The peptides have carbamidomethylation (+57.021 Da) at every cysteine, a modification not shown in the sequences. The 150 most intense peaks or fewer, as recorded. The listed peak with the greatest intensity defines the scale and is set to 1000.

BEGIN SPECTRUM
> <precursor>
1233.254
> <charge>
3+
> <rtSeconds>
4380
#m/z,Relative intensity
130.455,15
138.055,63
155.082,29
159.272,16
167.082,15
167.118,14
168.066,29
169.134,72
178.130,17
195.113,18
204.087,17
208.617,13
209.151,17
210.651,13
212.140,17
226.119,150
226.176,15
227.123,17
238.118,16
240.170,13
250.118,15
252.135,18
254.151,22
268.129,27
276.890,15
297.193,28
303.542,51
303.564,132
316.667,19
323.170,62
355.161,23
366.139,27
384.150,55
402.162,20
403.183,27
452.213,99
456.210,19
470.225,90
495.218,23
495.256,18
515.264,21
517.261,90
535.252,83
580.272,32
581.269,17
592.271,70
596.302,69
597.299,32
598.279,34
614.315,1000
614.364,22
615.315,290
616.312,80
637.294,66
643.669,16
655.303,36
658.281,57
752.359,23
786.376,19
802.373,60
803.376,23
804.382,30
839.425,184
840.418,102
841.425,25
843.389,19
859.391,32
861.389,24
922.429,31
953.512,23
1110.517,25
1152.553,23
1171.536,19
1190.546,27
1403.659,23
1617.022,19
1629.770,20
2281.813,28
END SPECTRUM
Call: TGDAGPVGPP[Oxidation]GPP[Oxidation]GPP[Oxidation]GPPGPPSGGFDFSFLPQPP[Oxidation]QEK [15%]; alternatively TGDAGPVGPP[Oxidation]GPP[Oxidation]GPPGPP[Oxidation]GPPSGGFDFSFLPQPP[Oxidation]QEK [15%]
Fragment ions under the best match:
y4	517.261
y5	614.315
y7	839.425
b5	402.162
b7	598.279
b8	655.303
b9	752.359
b11	922.429
y5-H2O	596.302
b5-H2O	384.150
b7-H2O	580.272
b8-H2O	637.294
b14-H2O	1171.536
int(GP)	155.082
int(PP-CO)	167.118
int(PP)	195.113
int(PQ)	226.119
int(GPP)	252.135
int(GPV)	254.151
int(GPP[Oxidation])	268.129
int(PQP)	323.170
int(PP[Oxidation]GPP[Oxidation]G)	535.252
int(PQ)+i	227.123
y5+i	615.315
y5+2i	616.312

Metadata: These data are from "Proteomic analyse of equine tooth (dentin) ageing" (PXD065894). The sample was sourced from Equus caballus. Experimental condition: material: dentin. Proteolysis was carried out with trypsin. MS used: Q Exactive HF.